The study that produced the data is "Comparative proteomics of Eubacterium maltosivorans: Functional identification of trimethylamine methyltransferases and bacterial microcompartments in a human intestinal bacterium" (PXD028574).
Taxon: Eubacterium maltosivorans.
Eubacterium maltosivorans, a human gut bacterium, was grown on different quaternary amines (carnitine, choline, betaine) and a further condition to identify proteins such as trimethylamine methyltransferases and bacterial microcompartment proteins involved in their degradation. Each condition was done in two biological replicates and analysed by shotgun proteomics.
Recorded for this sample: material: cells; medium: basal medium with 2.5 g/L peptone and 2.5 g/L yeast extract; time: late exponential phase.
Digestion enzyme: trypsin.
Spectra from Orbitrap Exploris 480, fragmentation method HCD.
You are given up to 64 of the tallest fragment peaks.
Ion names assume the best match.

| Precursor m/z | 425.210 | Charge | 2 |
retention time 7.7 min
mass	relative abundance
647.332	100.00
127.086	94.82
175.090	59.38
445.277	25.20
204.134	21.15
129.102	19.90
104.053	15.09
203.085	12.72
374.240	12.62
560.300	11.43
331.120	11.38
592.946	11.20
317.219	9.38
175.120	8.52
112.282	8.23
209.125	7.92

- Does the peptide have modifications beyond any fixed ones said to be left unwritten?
  No, there is none to report.

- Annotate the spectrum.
  104.053: Imm-M | 129.102: y1-H2O | 175.090: a2 | 203.085: b2 | 204.134: y2 | 317.219: y3 | 374.240: y4 | 445.277: y5 | 560.300: y6 | 647.332: y7

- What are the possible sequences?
    AMSDAGLGK (prob. 0.99)

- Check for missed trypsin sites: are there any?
  None present.

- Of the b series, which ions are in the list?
  b2.